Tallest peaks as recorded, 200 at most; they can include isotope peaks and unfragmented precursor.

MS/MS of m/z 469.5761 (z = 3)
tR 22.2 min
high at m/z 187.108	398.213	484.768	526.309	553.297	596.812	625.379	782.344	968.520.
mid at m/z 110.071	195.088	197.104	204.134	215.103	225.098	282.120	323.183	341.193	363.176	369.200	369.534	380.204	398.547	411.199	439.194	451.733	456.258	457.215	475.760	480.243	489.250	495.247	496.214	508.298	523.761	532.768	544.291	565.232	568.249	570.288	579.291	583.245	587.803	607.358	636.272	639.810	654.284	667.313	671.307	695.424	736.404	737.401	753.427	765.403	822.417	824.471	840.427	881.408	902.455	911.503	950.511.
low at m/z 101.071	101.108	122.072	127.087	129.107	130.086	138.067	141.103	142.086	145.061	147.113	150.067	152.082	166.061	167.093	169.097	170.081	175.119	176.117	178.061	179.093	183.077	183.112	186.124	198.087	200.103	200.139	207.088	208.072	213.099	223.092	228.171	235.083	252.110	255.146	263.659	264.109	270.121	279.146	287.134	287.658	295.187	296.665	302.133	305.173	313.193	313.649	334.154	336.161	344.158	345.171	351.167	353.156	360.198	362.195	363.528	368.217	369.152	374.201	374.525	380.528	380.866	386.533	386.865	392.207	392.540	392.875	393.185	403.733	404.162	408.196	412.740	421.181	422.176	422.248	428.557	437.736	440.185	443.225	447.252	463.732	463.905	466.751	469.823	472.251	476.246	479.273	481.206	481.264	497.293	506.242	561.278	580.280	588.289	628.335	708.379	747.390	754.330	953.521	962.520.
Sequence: DVSHGSAQVKGHGK
Match probability: 99%
Modified residues: none; Formula: C58H95N21O20; Monoisotopic mass: 1405.7062 Da; Error: +0.2 ppm; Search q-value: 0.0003; Peptide ends: one end was not made by the enzyme; Order not fixed by the main ion series: D1-V2
Explained peaks: 147.11 -> y1 +K, 204.13 -> y2 +G, 341.19 -> y3 +H, 398.21 -> y4 +G, 526.31 -> y5 +K, 263.66 -> y5²⁺, 625.38 -> y6 +V, 313.19 -> y6²⁺, 753.43 -> y7 +Q, 824.47 -> y8 +A, 412.74 -> y8²⁺, 911.50 -> y9 +S, 456.26 -> y9²⁺, 968.52 -> y10 +G, 484.77 -> y10²⁺, 553.30 -> y11²⁺ +H, 369.20 -> y11³⁺, 596.81 -> y12²⁺ +S, 215.10 -> b2 +DV, 302.13 -> b3 +S, 439.19 -> b4 +H, 496.21 -> b5 +G, 583.25 -> b6 +S, 654.28 -> b7 +A, 782.34 -> b8 +Q, 881.41 -> b9 +V, 130.09 -> y1-NH3, 186.12 -> y2-H2O, 323.18 -> y3-H2O, 380.20 -> y4-H2O, 255.15 -> y5-NH3²⁺, 736.40 -> y7-NH3, 447.25 -> y9-H2O²⁺, 950.51 -> y10-H2O, 475.76 -> y10-H2O²⁺, 544.29 -> y11-H2O²⁺, 587.80 -> y12-H2O²⁺, 421.18 -> b4-H2O, 565.23 -> b6-H2O, 636.27 -> b7-H2O, 187.11 -> a2, 411.20 -> a4, 463.91 -> prec-NH3³⁺, 145.06 -> internal-GS, 167.09 -> internal-HG-CO, 195.09 -> internal-HG, 197.10 -> internal-SH-CO, 200.10 -> internal-AQ, 207.09 -> internal-SH-H2O, 225.10 -> internal-SH, 228.17 -> internal-VK, 252.11 -> internal-GHG, 264.11 -> internal-SHG-H2O, 282.12 -> internal-SHG, 287.13 -> internal-SAQ, 344.16 -> internal-GSAQ, 353.16 -> internal-HGSA, 369.15 -> internal-SHGS, 422.25 -> internal-VKGH, 101.07 -> immonium Q, 101.11 -> immonium K, 110.07 -> immonium H, 369.53 -> y11³⁺ 13C

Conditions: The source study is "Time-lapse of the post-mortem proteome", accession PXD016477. Species sampled: Mus musculus. Dentaries cleaned, crushed, HCl-demineralised; pellet resuspended in ammonium bicarbonate/DTT/urea, trypsin digested; nano-LC C18 120 min gradient on Q Exactive, DDA top-10, label-free spectral counting. The sample: strain: CBB6F1; material: mandible (dentary); genotype: wild type; treatment: post-mortem at 21 °C; time: 24 h post-mortem. Proteins were cut into peptides with trypsin. Acquisition was done on Q Exactive.